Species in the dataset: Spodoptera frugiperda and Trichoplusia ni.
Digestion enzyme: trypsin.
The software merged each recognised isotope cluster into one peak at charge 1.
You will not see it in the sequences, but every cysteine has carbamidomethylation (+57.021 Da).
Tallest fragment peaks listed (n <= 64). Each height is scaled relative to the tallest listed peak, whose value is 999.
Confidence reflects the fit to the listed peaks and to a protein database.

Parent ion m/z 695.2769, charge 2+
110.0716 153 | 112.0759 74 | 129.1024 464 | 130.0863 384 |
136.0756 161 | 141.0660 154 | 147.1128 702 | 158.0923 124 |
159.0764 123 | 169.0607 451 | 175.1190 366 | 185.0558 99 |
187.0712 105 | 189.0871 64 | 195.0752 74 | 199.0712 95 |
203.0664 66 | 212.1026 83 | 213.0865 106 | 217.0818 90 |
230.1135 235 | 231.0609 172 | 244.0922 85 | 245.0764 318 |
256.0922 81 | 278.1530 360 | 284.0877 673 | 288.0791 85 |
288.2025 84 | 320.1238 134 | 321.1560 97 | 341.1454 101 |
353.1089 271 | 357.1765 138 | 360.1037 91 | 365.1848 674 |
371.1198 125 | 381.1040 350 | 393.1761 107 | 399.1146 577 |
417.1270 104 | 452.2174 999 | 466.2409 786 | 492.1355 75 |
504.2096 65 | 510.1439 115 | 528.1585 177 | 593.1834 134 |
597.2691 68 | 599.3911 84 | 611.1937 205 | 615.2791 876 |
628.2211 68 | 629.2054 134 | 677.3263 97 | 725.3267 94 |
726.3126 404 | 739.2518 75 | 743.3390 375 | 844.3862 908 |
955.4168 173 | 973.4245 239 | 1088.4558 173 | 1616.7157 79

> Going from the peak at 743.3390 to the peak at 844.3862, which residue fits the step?
The distance between the peaks is 101.0472, which fits the residue mass of threonine (T), 101.0477.

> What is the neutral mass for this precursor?
A neutral mass of 1388.539 Da follows from (m/z − 1.00728) × 2.

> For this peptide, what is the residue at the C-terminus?
Lysine, K.

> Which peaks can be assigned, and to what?
129.1024 [y1-H2O]; 130.0863 [y1-NH3]; 136.0756 [Y immonium]; 147.1128 [y1]; 159.0764 [a2]; 169.0607 [b2-H2O]; 187.0712 [b2]; 203.0664 [int(DD-CO)]; 212.1026 [int(TQ-H2O)]; 217.0818 [int(DE-CO)]; 230.1135 [int(TQ)]; 231.0609 [int(DD)]; 245.0764 [int(DE)]; 278.1530 [y2]; 284.0877 [b3-H2O]; 360.1037 [int(DDE)]; 365.1848 [y3]; 393.1761 [int(TQY)]; 399.1146 [b4-H2O]; 417.1270 [b4]; 452.2174 [y4]; 528.1585 [b5-H2O]; 597.2691 [y5-H2O]; 615.2791 [y5]; 629.2054 [b6-H2O]; 725.3267 [y6-H2O]; 726.3126 [y6-NH3]; 743.3390 [y6]; 844.3862 [y7]; 955.4168 [y8-H2O]; 973.4245 [y8]; 1088.4558 [y9]

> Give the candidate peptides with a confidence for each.
EGDDETQYSSMK [very strong]

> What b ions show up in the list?
b2 and b4.

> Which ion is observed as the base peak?
That's y4 at m/z 452.2174, in other words the last 4 residues (SSMK), charge 1+.